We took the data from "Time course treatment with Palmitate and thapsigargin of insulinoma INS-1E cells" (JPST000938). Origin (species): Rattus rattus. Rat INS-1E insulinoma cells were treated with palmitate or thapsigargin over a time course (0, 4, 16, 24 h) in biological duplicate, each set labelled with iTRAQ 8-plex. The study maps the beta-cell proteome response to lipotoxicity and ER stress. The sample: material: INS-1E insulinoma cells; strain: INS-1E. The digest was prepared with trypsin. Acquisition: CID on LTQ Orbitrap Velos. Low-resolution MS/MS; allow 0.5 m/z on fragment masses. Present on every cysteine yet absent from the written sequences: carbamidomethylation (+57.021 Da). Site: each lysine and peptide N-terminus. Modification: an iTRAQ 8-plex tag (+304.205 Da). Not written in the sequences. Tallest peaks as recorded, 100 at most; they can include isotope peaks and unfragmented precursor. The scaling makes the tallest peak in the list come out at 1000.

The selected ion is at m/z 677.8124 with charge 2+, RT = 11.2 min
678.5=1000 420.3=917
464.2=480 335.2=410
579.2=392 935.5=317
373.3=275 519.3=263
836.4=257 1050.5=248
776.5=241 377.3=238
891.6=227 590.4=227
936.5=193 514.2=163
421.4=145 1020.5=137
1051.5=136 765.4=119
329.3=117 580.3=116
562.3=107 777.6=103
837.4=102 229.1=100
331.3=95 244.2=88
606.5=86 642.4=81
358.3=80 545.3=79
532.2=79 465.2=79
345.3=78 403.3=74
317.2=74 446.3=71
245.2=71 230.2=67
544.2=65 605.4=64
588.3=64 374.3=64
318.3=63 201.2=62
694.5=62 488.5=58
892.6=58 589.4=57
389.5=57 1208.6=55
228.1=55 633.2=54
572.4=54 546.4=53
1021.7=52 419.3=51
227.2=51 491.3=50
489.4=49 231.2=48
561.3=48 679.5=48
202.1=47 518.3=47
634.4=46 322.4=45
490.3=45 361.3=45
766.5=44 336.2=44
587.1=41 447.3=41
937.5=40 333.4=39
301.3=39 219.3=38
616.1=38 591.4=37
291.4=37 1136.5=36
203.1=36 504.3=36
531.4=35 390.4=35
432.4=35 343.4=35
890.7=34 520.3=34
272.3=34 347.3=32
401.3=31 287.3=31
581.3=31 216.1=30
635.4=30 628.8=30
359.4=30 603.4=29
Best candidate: DVAADDECR (prob. 99%)
PTMs: only the fixed ones | Molecular formula: C46[13C]7H87N16[15N]O22S | Intensity explained: 49% | Protein: Zinc finger CCCH type containing 7 A (Zc3h7a, D3ZP12) | Protein positions: 508-516
Marked peaks:
ion	m/z
y2-H2O	317.2
y2	335.2
b1	420.3
b1 isotope	421.4
y3-H2O	446.3
y3	464.2
y3 isotope	465.2
b2	519.3
b2 isotope	520.3
y4-H2O	561.3
a3 or y4-NH3	562.3
b3-H2O	572.4
y4	579.2
y4 isotope	580.3
b3	590.4
b3 isotope	591.4
y6	765.4
y6 isotope	766.5
b5	776.5
b5 isotope	777.6
y7	836.4
y7 isotope	837.4
b6	891.6
b6 isotope	892.6
y8	935.5
y8 isotope	936.5
b7	1020.5
b7 isotope	1021.7